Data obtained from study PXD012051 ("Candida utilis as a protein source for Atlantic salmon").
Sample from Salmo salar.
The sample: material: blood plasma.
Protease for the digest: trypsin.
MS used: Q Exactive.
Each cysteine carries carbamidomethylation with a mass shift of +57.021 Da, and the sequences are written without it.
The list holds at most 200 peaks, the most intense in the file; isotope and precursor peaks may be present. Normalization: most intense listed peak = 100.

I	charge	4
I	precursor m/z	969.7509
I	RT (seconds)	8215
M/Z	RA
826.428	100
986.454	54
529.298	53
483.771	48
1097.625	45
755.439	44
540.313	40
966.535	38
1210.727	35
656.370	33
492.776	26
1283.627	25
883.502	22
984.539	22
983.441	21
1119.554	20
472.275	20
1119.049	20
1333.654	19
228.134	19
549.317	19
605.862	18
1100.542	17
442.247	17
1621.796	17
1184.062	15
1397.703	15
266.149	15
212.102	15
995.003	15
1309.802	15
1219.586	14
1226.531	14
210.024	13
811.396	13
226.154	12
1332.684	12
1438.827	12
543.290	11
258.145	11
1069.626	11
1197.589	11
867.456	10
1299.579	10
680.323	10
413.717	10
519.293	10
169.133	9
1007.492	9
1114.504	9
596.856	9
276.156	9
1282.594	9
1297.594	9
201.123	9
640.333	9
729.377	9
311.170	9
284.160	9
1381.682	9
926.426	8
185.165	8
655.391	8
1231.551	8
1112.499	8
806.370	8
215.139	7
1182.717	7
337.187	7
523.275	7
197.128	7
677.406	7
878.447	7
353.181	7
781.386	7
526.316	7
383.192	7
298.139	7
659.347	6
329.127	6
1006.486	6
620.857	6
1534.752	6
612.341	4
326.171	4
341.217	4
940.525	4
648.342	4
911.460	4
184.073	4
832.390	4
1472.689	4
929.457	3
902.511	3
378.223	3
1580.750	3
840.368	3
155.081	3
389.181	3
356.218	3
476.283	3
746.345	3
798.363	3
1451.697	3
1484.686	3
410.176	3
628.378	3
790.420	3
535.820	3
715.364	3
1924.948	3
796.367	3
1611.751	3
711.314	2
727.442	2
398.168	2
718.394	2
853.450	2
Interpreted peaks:
- internal GP, 155.081
- internal PV-CO, 169.133
- internal PV, 197.128
- internal TV, 201.123
- internal TI, 215.139
- internal VQ, 228.134
- y2-H2O, 258.145
- y2, 276.156
- internal PAE, 298.139
- internal PVE, 326.171
- internal CPA, 329.127
- internal IVQ, 341.217
- b7++, 378.223
- internal EGPV, 383.192
- internal SHNA, 410.176
- y8++, 413.717
- b4, 442.247
- y4, 472.275
- b9-H2O++, 483.771
- b9++, 492.776
- y5, 529.298
- b10-H2O++, 540.313
- b5, 543.290
- b10++, 549.317
- b11-H2O++, 596.856
- b11++, 605.862
- a6, 628.378
- y6-H2O, 640.333
- b12++, 655.391
- b6, 656.370
- a7, 727.442
- y7, 729.377
- b7, 755.439
- y15++, 811.396
- y8, 826.428
- b8, 883.502
- y17++, 911.460
- b9-H2O, 966.535
- b9, 984.539
- y9, 986.454
- b10, 1097.625
- y21++, 1119.049
- y21++ M+1, 1119.554
- a11, 1182.717
- b11, 1210.727
- y24++, 1283.627
- b12, 1309.802
- y13, 1397.703
- b13, 1438.827
- y14, 1534.752
- y15, 1621.796
Likeliest peptide: GRIDTIVQTLLVEAEGTQETVSHNALLCPAEGPVEK isolated at M+1 (likely, 70%); alternatively GRIDTIVQTLLVEAEGTQ[+0.9840]ETVSHNALLCPAEGPVEK (long shot, 15%)
A deamidated peptide is hard to tell from a heavier isotope of the unmodified one.
Species: Salmo salar